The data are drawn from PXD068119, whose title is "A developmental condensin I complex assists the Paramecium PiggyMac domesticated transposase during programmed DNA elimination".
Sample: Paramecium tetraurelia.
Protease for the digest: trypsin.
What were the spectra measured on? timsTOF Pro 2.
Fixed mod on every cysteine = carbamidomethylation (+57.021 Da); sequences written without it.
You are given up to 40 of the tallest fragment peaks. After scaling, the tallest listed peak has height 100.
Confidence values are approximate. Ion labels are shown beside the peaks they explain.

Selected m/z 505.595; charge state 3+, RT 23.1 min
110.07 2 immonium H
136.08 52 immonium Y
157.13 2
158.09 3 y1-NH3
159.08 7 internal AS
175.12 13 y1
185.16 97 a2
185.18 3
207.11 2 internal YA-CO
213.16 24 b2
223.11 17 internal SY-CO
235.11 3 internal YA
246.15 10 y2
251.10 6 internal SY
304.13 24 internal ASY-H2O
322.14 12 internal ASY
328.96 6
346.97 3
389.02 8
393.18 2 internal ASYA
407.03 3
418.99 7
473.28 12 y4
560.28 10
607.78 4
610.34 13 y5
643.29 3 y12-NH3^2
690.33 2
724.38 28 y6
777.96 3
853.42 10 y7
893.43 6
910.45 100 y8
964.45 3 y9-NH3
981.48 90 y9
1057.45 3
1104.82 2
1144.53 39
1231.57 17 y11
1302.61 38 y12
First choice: VIASYAGENHNLAR
How sure: 0.99
PTMs: none
Cleavages seen: 10 of 13
Observed mass: 1513.763 Da